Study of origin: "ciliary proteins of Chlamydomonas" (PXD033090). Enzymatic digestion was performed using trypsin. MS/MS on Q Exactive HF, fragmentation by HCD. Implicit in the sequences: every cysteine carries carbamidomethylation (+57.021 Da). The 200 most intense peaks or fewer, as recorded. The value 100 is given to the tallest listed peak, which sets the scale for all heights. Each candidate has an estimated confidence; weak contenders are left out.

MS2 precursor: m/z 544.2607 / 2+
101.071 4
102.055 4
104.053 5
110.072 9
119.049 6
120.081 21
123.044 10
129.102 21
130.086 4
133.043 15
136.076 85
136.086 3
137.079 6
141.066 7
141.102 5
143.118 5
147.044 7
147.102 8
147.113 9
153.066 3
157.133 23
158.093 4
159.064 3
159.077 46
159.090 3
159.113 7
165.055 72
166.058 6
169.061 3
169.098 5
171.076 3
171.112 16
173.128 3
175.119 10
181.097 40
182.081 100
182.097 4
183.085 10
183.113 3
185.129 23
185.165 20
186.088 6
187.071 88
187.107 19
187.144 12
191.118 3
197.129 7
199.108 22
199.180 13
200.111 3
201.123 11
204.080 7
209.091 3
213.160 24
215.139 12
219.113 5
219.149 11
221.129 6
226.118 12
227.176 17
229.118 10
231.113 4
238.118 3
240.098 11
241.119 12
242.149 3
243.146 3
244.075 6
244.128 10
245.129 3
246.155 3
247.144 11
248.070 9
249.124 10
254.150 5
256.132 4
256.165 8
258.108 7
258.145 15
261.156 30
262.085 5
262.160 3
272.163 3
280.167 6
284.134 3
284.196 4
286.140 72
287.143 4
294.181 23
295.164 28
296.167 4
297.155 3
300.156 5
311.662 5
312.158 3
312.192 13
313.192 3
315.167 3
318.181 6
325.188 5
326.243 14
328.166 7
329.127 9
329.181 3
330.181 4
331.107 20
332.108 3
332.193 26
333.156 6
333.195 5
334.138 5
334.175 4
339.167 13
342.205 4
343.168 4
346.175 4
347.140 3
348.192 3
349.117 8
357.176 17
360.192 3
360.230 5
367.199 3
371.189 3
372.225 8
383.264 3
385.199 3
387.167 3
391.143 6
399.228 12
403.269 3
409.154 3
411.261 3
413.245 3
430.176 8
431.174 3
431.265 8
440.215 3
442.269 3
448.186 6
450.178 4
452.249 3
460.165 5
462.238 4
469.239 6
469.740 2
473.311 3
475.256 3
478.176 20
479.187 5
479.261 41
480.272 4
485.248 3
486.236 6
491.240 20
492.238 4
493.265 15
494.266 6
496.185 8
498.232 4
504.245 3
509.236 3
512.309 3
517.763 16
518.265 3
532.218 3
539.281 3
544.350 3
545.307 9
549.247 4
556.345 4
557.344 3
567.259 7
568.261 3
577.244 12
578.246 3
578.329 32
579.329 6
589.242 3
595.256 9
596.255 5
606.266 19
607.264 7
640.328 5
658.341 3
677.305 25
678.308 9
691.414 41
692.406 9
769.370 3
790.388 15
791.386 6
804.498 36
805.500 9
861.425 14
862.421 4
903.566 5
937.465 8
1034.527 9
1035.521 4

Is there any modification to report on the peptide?
No reportable modification.

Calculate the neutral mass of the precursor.
The value is 1086.507 Da, the product of (m/z − 1.00728) and 2.

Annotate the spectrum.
[(182.081, "y1"), (295.164, "y2"), (493.265, "y4"), (640.328, "y5"), (187.107, "b2"), (347.140, "b3"), (448.186, "b4"), (595.256, "b5"), (475.256, "y4-H2O"), (169.098, "b2-H2O"), (329.127, "b3-H2O"), (430.176, "b4-H2O"), (577.244, "b5-H2O"), (159.113, "a2"), (567.259, "a5"), (120.081, "immonium F"), (133.043, "immonium C(cam)"), (136.076, "immonium Y"), (137.079, "immonium Y 13C"), (183.085, "y1 13C"), (296.167, "y2 13C"), (494.266, "y4 13C"), (568.261, "a5 13C"), (578.246, "b5-H2O 13C"), (596.255, "b5 13C")]

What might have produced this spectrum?
VSCTFPTLY
Confidence in the match: secure, 98%
Also possible: n/a

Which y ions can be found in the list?
y1, y2, y4 and y5.